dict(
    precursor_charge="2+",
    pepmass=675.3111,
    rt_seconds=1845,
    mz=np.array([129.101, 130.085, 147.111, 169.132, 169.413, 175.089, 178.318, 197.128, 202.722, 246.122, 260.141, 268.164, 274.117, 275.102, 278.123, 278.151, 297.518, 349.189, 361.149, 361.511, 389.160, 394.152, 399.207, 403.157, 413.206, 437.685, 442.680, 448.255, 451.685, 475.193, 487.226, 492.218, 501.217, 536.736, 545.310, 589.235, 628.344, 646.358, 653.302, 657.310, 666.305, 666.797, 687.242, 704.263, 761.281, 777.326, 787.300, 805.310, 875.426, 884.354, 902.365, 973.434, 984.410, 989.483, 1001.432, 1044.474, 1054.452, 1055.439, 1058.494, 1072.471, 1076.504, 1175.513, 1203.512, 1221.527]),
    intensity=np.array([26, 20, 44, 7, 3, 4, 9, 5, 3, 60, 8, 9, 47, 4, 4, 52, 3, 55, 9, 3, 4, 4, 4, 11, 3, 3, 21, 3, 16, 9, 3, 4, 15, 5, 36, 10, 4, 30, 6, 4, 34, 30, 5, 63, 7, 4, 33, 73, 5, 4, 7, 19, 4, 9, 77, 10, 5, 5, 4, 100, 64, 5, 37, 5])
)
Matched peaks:
147.111,y1 +K
278.151,y2 +M
349.189,y3 +A
448.255,y4 +V
545.310,y5 +P
646.358,y6 +T
875.426,y8 +ND
989.483,y9 +N
1058.494,y10 +S[-18.0106]
361.149,b3 +QYS[-18.0106]
475.193,b4 +N
589.235,b5 +N
704.263,b6 +D
805.310,b7 +T
902.365,b8 +P
1001.432,b9 +V
1072.471,b10 +A
1203.512,b11 +M
129.101,y1-H2O
130.085,y1-NH3
260.141,y2-H2O
628.344,y6-H2O
274.117,b2-H2O
275.102,b2-NH3
687.242,b6-NH3
787.300,b7-H2O
884.354,b8-H2O
984.410,b9-NH3
1054.452,b10-H2O
1055.439,b10-NH3
973.434,a9
1044.474,a10
1175.513,a11
666.305,precursor-H2O(2+)
666.797,precursor-NH3(2+)
169.132,int PV-CO
197.128,int PV
268.164,int PVA
399.207,int PVAM
Likeliest peptide: QYS[-18.0106]NNDTPVAMK (low)
Measured neutral mass: 1348.608 Da

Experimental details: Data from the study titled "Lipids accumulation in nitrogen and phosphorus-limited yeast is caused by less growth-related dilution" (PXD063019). The study's record names Yarrowia lipolytica and Rhodotorula toruloides. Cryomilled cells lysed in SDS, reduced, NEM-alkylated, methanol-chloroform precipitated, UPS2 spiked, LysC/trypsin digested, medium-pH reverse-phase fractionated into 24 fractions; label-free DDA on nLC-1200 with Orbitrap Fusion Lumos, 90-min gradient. Sample details: strain: IFO0880; material: cells; method: label-free data-dependent acquisition, Orbitrap Fusion Lumos. The proteins underwent trypsin digestion. The method of fragmentation was HCD.